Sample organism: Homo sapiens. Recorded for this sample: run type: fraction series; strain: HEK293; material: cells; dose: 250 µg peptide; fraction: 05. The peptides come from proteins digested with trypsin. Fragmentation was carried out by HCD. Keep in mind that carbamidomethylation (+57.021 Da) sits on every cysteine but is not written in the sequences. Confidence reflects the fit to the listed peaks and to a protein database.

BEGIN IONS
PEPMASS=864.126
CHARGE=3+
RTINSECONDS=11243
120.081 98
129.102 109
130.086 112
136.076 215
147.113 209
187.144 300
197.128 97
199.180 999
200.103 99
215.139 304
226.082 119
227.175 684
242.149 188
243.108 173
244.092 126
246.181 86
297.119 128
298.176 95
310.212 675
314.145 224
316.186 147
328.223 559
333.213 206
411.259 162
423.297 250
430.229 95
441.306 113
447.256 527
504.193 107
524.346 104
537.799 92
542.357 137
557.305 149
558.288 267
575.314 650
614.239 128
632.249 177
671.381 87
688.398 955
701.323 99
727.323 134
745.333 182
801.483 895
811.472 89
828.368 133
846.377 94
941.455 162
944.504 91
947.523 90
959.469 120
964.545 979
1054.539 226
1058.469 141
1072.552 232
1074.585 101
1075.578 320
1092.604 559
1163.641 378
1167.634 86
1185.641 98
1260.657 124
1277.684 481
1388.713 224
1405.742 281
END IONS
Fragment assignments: 147.113 is y1 +K, 246.181 is y2 +V, 333.213 is y3 +S, 447.256 is y4 +N, 575.314 is y5 +Q, 688.398 is y6 +L, 801.483 is y7 +L, 964.545 is y8 +Y, 1092.604 is y9 +Q, 1163.641 is y10 +A, 1277.684 is y11 +N, 1405.742 is y12 +Q, 227.175 is b2 +II, 328.223 is b3 +T, 441.306 is b4 +I, 542.357 is b5 +T, 1072.552 is b10, 1185.641 is b11 +I, 129.102 is y1-H2O, 130.086 is y1-NH3, 316.186 is y3-NH3, 430.229 is y4-NH3, 557.305 is y5-H2O, 558.288 is y5-NH3, 947.523 is y8-NH3, 1074.585 is y9-H2O, 1075.578 is y9-NH3, 537.799 is y9-H2O²⁺, 1260.657 is y11-NH3, 1388.713 is y12-NH3, 310.212 is b3-H2O, 423.297 is b4-H2O, 524.346 is b5-H2O, 1054.539 is b10-H2O, 1167.634 is b11-H2O, 199.180 is a2, 187.144 is internal IT-CO, 197.128 is internal IT-H2O, 200.103 is internal AQ, 215.139 is internal IT, 242.149 is internal QI, 243.108 is internal QN, 244.092 is internal DQ, 314.145 is internal QNA, 136.076 is imm Y
Suggested sequence: IITITGTQ[Deamidated]DQIQNAQYLLQNSVK
Estimated confidence: fair, 70%
Competing matches: IITITGTQDQ[Deamidated]IQNAQYLLQNSVK [speculative, 25%]
The site of the modification is ambiguous.
Protein's organism: Homo sapiens; Neutral mass: 2589.356 Da